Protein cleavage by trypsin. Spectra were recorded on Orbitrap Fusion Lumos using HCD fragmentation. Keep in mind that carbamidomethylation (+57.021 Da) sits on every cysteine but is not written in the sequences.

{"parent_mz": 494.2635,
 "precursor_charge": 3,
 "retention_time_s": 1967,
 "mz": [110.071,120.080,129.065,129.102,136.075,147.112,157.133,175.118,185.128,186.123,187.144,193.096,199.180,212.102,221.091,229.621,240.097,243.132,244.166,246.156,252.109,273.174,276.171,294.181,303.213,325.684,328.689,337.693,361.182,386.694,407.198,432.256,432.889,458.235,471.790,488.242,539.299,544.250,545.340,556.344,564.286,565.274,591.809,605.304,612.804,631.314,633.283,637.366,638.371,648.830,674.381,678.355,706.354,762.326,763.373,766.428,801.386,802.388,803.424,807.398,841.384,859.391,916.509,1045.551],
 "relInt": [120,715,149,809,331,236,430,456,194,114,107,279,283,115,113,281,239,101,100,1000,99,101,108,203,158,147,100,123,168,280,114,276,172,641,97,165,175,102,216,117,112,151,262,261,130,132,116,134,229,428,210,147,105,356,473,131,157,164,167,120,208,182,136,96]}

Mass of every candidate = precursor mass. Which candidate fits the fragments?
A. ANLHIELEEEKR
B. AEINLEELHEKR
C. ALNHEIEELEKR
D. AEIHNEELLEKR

Option C: ALNHEIEELEKR. Per candidate, the matched b and y ions number 7 for A, 3 for B, 16 for C and 7 for D.

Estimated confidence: 0.99
Fragment matches: 110.071: Imm-H, 157.133: a2, 175.118: y1, 185.128: b2, 273.174: y4²⁺, 303.213: y2, 328.689: y5-H2O²⁺, 337.693: y5²⁺, 432.256: y3, 432.889: y10³⁺, 545.340: y4, 565.274: b5, 591.809: y9²⁺, 648.830: y10²⁺, 674.381: y5, 678.355: b6, 803.424: y6, 807.398: b7, 916.509: y7, 1045.551: y8